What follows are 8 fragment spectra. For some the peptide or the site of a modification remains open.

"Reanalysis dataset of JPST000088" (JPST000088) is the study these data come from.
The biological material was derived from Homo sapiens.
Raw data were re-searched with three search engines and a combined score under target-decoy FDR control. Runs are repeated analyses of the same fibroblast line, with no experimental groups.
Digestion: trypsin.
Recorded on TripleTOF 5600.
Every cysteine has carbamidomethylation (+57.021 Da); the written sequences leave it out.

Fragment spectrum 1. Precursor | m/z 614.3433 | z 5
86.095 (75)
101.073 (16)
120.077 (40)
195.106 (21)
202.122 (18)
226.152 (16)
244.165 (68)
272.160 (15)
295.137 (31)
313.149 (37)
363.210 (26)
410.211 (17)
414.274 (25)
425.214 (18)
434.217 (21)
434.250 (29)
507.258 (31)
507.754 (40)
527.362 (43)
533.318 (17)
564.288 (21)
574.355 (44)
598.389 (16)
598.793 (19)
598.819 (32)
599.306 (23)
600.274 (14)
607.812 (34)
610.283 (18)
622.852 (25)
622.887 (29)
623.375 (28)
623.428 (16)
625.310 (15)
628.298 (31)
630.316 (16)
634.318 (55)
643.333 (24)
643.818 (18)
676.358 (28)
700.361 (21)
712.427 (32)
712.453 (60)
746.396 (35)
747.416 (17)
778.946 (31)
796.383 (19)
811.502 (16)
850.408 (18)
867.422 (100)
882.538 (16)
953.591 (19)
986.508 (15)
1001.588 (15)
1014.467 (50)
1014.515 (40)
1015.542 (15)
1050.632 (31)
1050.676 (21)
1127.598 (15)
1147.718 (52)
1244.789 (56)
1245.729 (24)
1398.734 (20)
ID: ALSTLGSPSLFTTPGVPSALTTPGLTTPGTPK 0.60
Fragment matches: imm(L/I) at 86.095; y2 at 244.165; y29++ at 1398.734; b3 at 272.160; y23++ at 1127.598

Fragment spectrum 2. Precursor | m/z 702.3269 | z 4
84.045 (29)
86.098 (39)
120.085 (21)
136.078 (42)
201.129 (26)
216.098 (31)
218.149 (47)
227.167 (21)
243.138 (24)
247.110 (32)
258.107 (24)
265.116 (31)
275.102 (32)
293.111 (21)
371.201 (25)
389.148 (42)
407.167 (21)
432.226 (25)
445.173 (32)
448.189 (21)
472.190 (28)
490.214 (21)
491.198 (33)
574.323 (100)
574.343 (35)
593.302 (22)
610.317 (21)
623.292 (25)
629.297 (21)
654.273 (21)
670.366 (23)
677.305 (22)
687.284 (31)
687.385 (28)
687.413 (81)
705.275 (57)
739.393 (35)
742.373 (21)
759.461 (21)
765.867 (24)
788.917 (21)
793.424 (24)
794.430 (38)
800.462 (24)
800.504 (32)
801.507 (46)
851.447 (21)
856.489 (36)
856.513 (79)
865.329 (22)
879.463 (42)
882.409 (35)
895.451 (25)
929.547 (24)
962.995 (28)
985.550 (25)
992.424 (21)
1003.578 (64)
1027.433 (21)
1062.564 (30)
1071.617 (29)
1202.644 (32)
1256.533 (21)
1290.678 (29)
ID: EYNTNTCDQNLNHCLELIEQVAK 0.90
PTMs: only the fixed ones | Molecular formula: C116H184N34O43S2 | Monoisotopic mass: 2805.2698 Da | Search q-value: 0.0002
Fragment matches: y5 at 574.323; y6 at 687.413; b6-H2O at 705.275; y2 at 218.149; imm(Y) at 136.078; b3-H2O at 389.148; imm(L/I) at 86.098; y10 at 1202.644; b2-H2O at 275.102; y7 at 800.504; a2 at 265.116; imm(E-H2O) at 84.045; y8 at 929.547; y11++ at 670.366; y10-NH3++ at 593.302; b7-H2O at 865.329; b2 at 293.111

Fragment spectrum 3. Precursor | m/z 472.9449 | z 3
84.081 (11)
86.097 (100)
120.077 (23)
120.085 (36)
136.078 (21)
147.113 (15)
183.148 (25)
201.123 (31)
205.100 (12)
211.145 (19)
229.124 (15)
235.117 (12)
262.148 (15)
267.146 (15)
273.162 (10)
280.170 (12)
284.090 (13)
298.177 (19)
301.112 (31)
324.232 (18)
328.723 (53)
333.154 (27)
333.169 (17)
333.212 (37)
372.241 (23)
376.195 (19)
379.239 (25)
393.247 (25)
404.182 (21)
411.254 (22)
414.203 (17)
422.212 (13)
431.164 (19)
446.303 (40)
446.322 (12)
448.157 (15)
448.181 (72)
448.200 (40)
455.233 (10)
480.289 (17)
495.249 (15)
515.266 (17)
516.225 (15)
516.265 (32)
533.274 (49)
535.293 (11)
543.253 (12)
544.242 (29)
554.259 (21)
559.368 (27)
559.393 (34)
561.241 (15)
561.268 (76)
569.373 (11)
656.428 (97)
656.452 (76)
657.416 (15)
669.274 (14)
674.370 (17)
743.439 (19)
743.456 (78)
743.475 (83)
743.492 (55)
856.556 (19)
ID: FGQDIISPLLSVK 0.99
PTMs: none | Molecular formula: C66H109N15O19 | Monoisotopic mass: 1415.8024 Da | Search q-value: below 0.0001
Fragment matches: imm(L/I) at 86.097; y6 at 656.428; y7 at 743.475; b5 at 561.268; b4 at 448.181; y6++ at 328.723; a5 at 533.274; y4 at 446.303; y3 at 333.212; b5-NH3 at 544.242; b3 at 333.154; y7++ at 372.241; b4-NH3 at 431.164; int ISP at 298.177; y8 at 856.556; int PLL at 324.232; int GQDI at 414.203; y1 at 147.113; b2 at 205.100; b5-H2O at 543.253; imm(K-NH3) at 84.081

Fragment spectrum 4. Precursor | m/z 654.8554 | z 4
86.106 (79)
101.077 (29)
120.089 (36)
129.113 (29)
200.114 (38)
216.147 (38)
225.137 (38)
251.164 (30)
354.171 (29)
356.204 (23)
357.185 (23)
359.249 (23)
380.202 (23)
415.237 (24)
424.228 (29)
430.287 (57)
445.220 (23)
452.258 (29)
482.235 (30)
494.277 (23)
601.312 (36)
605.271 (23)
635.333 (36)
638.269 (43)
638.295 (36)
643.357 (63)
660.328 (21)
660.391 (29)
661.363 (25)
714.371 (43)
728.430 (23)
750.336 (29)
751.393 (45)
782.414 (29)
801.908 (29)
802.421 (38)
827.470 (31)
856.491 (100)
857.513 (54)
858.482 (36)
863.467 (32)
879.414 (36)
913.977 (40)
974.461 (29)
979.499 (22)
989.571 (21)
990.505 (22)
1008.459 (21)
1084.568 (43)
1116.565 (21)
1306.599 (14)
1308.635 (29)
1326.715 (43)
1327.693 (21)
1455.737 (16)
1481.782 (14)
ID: TAFLLNIQLFEELQELLTHDTK 0.90
PTMs: none | Molecular formula: C120H190N28O37 | Monoisotopic mass: 2615.3847 Da | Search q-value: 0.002
Fragment matches: b6-NH3 at 643.357; y6 at 714.371; y9 at 1084.568; y11 at 1326.715; y15-NH3++ at 913.977; y7 at 827.470; y4-H2O at 482.235; y13++ at 801.908; b4-H2O at 415.237; y12 at 1455.737

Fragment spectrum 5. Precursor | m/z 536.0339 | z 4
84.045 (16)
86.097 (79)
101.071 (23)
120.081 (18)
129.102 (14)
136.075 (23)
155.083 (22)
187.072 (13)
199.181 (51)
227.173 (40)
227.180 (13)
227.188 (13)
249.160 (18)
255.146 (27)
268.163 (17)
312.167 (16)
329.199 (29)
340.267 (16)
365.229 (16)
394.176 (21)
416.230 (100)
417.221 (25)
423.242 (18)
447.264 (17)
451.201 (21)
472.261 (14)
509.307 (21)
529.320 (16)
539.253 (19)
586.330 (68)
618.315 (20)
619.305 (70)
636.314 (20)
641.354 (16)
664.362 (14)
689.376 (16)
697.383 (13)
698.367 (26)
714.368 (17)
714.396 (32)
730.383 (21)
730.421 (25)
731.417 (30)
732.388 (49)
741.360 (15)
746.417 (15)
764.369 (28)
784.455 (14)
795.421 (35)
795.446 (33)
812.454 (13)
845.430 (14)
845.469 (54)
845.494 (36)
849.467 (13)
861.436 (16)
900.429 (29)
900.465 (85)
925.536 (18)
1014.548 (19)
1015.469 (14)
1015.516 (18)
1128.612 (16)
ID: GAQGPAGPAGPPGLIGEQGISGPR 0.90
PTMs: none | Molecular formula: C92H149N29O30 | Monoisotopic mass: 2140.1025 Da | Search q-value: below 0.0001
Fragment matches: y4 at 416.230; y9 at 900.465; imm(L/I) at 86.097; y6 at 586.330; y7 at 714.396; y3 at 329.199; b10 at 764.369; y2-NH3 at 255.146; a2 at 101.071; b5-NH3 at 394.176; b8-H2O at 618.315; b8 at 636.314; b7 at 539.253; b13 at 1015.516; y5 at 529.320; imm(E-H2O) at 84.045; y3-NH3 at 312.167; b11 at 861.436; y14++ at 689.376

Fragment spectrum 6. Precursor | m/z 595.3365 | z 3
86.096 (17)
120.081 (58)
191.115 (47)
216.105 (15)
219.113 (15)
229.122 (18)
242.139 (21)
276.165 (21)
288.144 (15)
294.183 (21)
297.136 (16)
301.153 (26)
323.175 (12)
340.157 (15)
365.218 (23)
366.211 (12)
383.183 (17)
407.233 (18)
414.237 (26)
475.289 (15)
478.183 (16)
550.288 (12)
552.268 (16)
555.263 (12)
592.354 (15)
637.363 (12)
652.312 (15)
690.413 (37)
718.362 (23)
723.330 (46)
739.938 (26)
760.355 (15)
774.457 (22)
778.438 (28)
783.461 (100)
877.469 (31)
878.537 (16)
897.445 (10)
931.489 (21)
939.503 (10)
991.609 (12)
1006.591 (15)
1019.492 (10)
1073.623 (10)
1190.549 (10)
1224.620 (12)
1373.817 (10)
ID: AFSVNIFKVWVQAFK 0.90
PTMs: none | Molecular formula: C89H130N20O19 | Monoisotopic mass: 1782.9821 Da | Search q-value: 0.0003
Fragment matches: y13++ at 783.461; imm(F) at 120.081; a2 at 191.115; y11++ at 690.413; y6 at 778.438; int SVNI at 414.237; int SVN at 301.153; y12++ at 739.938; y3 at 365.218; y13-H2O++ at 774.457; y2 at 294.183; imm(L/I) at 86.096; b2 at 219.113; y5 at 592.354; b9 at 1006.591; b11-H2O++ at 637.363

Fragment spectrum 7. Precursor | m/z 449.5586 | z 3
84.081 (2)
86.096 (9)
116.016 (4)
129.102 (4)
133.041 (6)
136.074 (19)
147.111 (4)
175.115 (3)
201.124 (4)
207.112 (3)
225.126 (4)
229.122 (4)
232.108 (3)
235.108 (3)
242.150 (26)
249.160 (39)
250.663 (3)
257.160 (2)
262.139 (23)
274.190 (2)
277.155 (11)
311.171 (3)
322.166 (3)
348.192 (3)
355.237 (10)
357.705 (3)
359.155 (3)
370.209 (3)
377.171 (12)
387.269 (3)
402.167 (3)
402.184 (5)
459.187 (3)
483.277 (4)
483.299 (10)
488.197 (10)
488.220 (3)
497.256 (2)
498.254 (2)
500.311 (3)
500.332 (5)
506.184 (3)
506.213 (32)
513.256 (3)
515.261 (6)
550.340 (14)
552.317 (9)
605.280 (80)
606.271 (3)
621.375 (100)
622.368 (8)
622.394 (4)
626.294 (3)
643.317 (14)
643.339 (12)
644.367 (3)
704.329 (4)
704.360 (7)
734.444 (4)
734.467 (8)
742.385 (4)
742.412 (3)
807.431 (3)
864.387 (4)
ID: LQIQCVVEDDK 0.99
PTMs: only the fixed ones | Molecular formula: C56H95N15O21S | Monoisotopic mass: 1345.6548 Da | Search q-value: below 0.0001
Fragment matches: y5 at 605.280; y4 at 506.213; b2 at 242.150; y2 at 262.139; b5 at 643.317; y3 at 377.171; b3 at 355.237; y4-H2O at 488.197; b4 at 483.299; imm(L/I) at 86.096; y6 at 704.360; int IQC at 402.184; y1-H2O at 129.102; b2-NH3 at 225.126; b6 at 742.385; y7 at 864.387; y1 at 147.111; int QIQ at 370.209; y3-H2O at 359.155; b5-NH3 at 626.294; y8-NH3++ at 488.220; imm(K-NH3) at 84.081

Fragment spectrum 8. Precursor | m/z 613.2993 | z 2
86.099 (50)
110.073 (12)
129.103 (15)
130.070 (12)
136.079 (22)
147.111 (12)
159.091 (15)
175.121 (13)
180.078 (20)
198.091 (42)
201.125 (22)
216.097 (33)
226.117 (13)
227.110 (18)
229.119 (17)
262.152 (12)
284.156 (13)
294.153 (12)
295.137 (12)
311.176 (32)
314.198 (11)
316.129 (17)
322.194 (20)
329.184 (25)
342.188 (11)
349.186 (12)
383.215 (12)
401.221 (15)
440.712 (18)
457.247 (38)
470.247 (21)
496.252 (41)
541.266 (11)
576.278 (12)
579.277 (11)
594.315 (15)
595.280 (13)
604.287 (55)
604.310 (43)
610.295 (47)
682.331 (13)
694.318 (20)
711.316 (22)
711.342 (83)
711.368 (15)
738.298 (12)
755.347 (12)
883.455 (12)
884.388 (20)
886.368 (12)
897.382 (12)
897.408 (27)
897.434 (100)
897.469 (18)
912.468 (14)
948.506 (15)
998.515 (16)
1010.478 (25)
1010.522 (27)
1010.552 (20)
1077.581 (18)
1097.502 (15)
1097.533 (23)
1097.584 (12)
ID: QSIWTNFSSR 0.99
PTMs: none | Molecular formula: C54H80N16O17 | Monoisotopic mass: 1224.5887 Da | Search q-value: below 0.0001
Fragment matches: y7 at 897.434; y6 at 711.342; p-H2O++ at 604.287; imm(L/I) at 86.099; y5 at 610.295; b2-H2O at 198.091; y4 at 496.252; b2 at 216.097; b3-H2O at 311.176; y8 at 1010.522; b3 at 329.184; y9 at 1097.533; int SI at 201.125; y6-NH3 at 694.318; int IWT at 401.221; imm(W) at 159.091; y1 at 175.121; y2 at 262.152; y3 at 349.186